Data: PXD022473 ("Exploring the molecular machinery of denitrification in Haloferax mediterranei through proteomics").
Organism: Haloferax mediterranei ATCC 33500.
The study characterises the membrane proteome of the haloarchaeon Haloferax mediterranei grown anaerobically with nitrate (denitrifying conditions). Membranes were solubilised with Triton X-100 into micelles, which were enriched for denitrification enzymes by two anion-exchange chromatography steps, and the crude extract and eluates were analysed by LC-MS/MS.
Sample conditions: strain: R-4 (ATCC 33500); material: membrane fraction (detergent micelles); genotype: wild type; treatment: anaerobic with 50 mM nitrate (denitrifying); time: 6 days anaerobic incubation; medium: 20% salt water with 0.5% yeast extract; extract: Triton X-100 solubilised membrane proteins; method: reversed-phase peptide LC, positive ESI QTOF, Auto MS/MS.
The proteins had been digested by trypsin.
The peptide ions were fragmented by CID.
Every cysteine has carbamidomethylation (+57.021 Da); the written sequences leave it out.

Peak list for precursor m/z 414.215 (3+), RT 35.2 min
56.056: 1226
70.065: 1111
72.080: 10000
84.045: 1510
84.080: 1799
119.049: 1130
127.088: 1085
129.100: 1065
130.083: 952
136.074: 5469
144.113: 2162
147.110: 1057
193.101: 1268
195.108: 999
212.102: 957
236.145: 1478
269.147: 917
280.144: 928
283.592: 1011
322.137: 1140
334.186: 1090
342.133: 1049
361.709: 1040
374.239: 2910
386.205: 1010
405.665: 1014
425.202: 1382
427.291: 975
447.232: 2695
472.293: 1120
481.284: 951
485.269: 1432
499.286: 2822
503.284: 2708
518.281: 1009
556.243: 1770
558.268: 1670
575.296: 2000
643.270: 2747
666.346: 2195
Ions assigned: y1+ (147.110); y3+ (425.202); y4+ (556.243); y5+ (643.270); y5++ (322.137); b5+ (499.286); y1-H2O+ (129.100); y1-NH3+ (130.083); b5-H2O+ (481.284); b7-H2O++ (334.186); imm V (72.080); imm E-H2O (84.045); imm K-NH3 (84.080); imm Y (136.074)
Proposed sequence: GKEIAVSMYDK
Assignment confidence: secure, 99%
Other possibilities: none in contention
Molecular formula: C54H89N13O18S
Calculated mass: 1239.6169 Da
Matched intensity: 48%
Bond coverage: 5 of 10
Protein's organism: Haloferax mediterranei
Observed mass: 1239.623 Da